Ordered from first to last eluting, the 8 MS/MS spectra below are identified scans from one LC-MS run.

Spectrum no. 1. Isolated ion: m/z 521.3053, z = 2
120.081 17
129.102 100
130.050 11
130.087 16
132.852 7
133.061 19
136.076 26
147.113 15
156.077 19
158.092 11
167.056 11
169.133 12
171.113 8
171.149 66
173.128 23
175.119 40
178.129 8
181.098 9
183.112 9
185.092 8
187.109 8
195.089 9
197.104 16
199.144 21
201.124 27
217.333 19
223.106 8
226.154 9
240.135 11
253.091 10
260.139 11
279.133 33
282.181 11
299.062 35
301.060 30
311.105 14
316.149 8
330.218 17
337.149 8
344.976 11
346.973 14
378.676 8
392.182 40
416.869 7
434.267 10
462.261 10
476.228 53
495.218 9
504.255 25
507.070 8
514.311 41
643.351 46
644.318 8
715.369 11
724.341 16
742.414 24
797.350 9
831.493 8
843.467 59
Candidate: VVTVEGPRGK
How sure: high
Close rivals: nothing close
Theoretical neutral mass: 1040.5978 Da
Error: -1.7 ppm
Identified fragments: y1-H2O at 129.102 | a2 at 171.149 | y8 at 843.467 | y6 at 643.351 | y5 at 514.311 | y7 at 742.414 | b2 at 199.144 | y1-NH3 at 130.087 | y1 at 147.113 | b3-H2O at 282.181 | y2-NH3 at 187.109

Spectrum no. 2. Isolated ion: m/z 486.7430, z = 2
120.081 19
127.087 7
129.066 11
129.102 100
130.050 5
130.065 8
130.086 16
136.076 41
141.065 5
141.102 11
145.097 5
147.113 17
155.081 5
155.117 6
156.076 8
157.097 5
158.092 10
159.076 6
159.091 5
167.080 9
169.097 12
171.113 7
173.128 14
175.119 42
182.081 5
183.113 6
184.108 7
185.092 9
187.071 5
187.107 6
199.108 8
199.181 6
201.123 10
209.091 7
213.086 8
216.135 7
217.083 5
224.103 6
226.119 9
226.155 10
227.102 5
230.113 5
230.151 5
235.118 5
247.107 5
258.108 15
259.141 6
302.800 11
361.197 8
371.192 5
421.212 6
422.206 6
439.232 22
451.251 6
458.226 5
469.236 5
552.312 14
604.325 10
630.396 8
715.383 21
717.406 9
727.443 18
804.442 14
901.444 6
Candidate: AGEYIYTR
How sure: high
Close rivals: nothing close
Theoretical neutral mass: 971.4712 Da
Error: +0.2 ppm
Identified fragments: y1 at 175.119 | Y immonium at 136.076 | y3 at 439.232 | y5 at 715.383 | b3 at 258.108 | y4 at 552.312 | b2 at 129.066 | y1-NH3 at 158.092 | y7 at 901.444 | y3-NH3 at 422.206 | y3-H2O at 421.212 | y2-NH3 at 259.141 | a3 at 230.113

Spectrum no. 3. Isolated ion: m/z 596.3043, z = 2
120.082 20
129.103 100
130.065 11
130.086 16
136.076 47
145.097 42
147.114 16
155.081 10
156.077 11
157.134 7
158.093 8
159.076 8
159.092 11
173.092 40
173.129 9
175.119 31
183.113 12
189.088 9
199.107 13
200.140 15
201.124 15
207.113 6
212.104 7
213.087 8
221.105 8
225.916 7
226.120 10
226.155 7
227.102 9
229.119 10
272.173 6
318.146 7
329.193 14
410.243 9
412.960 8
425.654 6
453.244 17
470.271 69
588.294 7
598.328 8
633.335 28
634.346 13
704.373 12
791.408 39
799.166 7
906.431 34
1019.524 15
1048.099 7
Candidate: TALDSAYPPTR
How sure: high
Close rivals: nothing close
Theoretical neutral mass: 1190.5932 Da
Error: +0.8 ppm
Identified fragments: y4 at 470.271 | Y immonium at 136.076 | a2 at 145.097 | b2 at 173.092 | y7 at 791.408 | y8 at 906.431 | y1 at 175.119 | y5 at 633.335 | y4-NH3 at 453.244 | y9 at 1019.524 | internal-LD-CO at 201.124 | internal-PT at 199.107 | y6 at 704.373 | internal-LD at 229.119 | b2-H2O at 155.081 | internal-SA at 159.076 | y1-NH3 at 158.093

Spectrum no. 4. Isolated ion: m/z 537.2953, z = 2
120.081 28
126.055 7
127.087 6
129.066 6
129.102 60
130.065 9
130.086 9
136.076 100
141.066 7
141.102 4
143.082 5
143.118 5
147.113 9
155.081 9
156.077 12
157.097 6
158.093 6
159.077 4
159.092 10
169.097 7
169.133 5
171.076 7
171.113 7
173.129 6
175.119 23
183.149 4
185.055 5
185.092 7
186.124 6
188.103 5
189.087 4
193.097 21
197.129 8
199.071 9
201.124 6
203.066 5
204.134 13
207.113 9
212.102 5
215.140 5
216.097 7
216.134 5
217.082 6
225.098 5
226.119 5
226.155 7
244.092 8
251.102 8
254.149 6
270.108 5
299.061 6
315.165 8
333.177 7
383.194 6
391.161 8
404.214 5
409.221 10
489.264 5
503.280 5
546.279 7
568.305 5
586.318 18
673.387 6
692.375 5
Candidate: ASELGIVAEGK
How sure: fairly high
Close rivals: nothing close
Theoretical neutral mass: 1072.5764 Da
Error: -0.4 ppm
Identified fragments: y1-H2O at 129.102 | y2 at 204.134 | y1 at 147.113 | y1-NH3 at 130.086 | y3-H2O at 315.165 | y3 at 333.177 | b2-H2O at 141.066 | b4-H2O at 383.194 | y7 at 673.387 | y2-H2O at 186.124 | b3-H2O at 270.108 | y5 at 503.280 | y4 at 404.214 | b2 at 159.077

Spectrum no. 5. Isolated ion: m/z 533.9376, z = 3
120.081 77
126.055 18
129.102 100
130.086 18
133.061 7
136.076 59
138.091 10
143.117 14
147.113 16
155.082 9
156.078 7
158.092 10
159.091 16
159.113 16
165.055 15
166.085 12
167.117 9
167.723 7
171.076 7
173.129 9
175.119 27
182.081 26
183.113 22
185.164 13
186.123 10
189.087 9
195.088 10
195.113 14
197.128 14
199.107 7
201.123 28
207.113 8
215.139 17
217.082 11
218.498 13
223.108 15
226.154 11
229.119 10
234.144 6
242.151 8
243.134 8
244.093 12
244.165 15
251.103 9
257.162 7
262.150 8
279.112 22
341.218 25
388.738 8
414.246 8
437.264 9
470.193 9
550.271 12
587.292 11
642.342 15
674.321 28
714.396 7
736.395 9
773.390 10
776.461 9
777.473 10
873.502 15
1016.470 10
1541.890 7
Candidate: EVELLGGEVSSTHSR
How sure: fairly high
Close rivals: nothing close
Theoretical neutral mass: 1598.7900 Da
Error: +0.6 ppm
Identified fragments: a2 at 201.123 | y6 at 674.321 | y1 at 175.119 | y5 at 587.292 | y1-NH3 at 158.092 | y10 at 1016.470 | y7 at 773.390 | b2 at 229.119 | y2 at 262.150

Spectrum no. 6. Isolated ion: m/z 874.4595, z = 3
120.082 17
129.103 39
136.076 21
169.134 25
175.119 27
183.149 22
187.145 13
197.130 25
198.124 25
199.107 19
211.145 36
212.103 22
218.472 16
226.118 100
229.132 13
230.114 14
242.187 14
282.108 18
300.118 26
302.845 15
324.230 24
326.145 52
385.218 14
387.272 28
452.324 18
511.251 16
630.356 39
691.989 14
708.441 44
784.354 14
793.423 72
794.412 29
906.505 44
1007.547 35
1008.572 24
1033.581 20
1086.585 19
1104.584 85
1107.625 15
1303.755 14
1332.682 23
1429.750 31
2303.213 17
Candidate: DGSPQPLLKAGGAPGGNPTLYQDLVR
How sure: fairly high
Close rivals: nothing close
Theoretical neutral mass: 2620.3609 Da
Error: -1.6 ppm
Identified fragments: internal-GAP at 226.118 | y9 at 1104.584 | y6 at 793.423 | internal-PGGN at 326.145 | y7 at 906.505 | y5 at 630.356 | b10 at 1007.547 | y13 at 1429.750 | y3 at 387.272 | y1 at 175.119 | internal-PLL at 324.230 | y12 at 1332.682 | internal-PGG at 212.103 | Y immonium at 136.076 | y9-H2O at 1086.585 | internal-PLLK at 452.324

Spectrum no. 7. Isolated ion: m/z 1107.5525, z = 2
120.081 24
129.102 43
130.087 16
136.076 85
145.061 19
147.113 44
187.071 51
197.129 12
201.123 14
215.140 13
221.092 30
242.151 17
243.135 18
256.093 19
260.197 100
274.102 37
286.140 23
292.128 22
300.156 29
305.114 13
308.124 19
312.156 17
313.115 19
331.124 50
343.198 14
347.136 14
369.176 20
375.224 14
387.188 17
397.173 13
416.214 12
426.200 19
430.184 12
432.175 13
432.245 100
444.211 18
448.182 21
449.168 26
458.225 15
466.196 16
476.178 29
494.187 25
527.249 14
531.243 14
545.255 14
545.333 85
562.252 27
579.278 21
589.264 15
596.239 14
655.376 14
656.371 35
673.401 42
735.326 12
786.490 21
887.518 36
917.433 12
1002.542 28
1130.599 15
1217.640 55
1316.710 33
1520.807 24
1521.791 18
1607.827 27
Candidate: YGSGELSGFVSQDTLQIGDLK
How sure: high
Close rivals: nothing close
Theoretical neutral mass: 2213.0852 Da
Error: +2.4 ppm
Identified fragments: y4 at 432.245 | y2 at 260.197 | Y immonium at 136.076 | y5 at 545.333 | y11 at 1217.640 | internal-GE at 187.071 | internal-SQD at 331.124 | y1 at 147.113 | y1-H2O at 129.102 | internal-SGE at 274.102 | y8 at 887.518 | y12 at 1316.710 | b2 at 221.092 | b5-H2O at 476.178 | internal-GEL at 300.156 | y9 at 1002.542 | y15 at 1607.827 | b5 at 494.187 | F immonium at 120.081 | y14 at 1520.807 | internal-IGD at 286.140 | internal-SGF at 292.128 | internal-SQD-H2O at 313.115 | internal-GS at 145.061 | b3 at 308.124 | internal-SGE-H2O at 256.093 | internal-EL at 243.135 | internal-LQ at 242.151 | internal-SGEL at 387.188 | y1-NH3 at 130.087 | a5 at 466.196 | b6-H2O at 589.264 | internal-QDTL at 458.225 | y10 at 1130.599 | internal-LS at 201.123 | internal-TLQ at 343.198 | y3 at 375.224 | y6-H2O at 655.376 | b4-H2O at 347.136 | internal-TL at 215.140 | internal-SQDT at 432.175 | internal-TL-H2O at 197.129

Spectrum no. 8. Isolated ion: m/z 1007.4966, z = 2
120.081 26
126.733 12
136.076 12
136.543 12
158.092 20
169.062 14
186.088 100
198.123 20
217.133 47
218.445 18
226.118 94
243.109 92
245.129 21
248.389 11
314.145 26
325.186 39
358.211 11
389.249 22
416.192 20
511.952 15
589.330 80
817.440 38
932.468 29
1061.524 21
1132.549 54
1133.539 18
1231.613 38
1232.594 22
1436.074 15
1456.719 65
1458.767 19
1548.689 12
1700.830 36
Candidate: NAGAPFPQVAEDIDAELTR
How sure: high
Close rivals: nothing close
Theoretical neutral mass: 2012.9803 Da
Error: -0.8 ppm
Identified fragments: b2 at 186.088 | internal-PQ at 226.118 | b3 at 243.109 | y5 at 589.330 | y13 at 1456.719 | y10 at 1132.549 | internal-PF-CO at 217.133 | internal-PQV at 325.186 | y11 at 1231.613 | y7 at 817.440 | y15 at 1700.830 | y8 at 932.468 | F immonium at 120.081 | b4 at 314.145 | y3 at 389.249 | internal-PF at 245.129 | internal-PQ-CO at 198.123 | a2 at 158.092 | b2-NH3 at 169.062

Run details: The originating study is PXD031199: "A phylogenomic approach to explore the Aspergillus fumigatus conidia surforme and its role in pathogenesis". Trypsin shaving of 1e9 conidia for 5 min at 37 C, filtered, acidified, dried; nanoLC (C18, 90 min gradient) on Q Exactive HF, Top15 DDA, positive mode. The sample: material: conidial surface peptides (trypsin shaving); medium: potato dextrose agar. Proteins were subjected to digestion with trypsin. Mass spectrometer used: Q Exactive HF.